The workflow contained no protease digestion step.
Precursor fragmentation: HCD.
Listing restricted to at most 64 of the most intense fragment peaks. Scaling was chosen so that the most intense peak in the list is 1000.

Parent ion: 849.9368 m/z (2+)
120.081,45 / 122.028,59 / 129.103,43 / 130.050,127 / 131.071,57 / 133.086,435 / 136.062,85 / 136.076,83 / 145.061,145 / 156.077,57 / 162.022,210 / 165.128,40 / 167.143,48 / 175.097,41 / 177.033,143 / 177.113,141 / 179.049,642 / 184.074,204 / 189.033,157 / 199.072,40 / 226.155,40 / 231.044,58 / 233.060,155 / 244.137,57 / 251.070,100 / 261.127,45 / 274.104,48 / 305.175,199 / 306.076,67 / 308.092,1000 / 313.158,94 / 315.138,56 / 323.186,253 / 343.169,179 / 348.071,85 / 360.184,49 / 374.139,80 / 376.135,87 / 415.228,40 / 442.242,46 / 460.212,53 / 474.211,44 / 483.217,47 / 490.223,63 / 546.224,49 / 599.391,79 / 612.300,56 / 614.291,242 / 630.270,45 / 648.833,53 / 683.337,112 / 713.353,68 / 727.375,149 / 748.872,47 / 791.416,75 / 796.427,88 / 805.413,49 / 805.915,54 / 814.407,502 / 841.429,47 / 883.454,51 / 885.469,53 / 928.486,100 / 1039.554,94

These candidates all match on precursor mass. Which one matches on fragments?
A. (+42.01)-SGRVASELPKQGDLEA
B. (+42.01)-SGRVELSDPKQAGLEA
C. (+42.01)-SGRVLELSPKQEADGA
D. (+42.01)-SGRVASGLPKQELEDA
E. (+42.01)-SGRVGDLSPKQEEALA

Candidate E: (+42.01)-SGRVGDLSPKQEEALA. Per candidate, the matched b and y ions number 4 for A, 5 for B, 4 for C, 4 for D and 12 for E.

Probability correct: 99%
Identified fragments: 885.47 is y8, 130.05 is b1, 343.17 is b3, 442.24 is b4, 614.29 is b6, 727.38 is b7, 814.41 is b8, 1039.55 is b10, 648.83 is b12++, 713.35 is b13++, 748.87 is b14++, 805.41 is b15++, 841.43 is precursor-NH3++, 612.30 is PKQEE internal, 683.34 is PKQEEA internal, 805.92 is b15++ isotope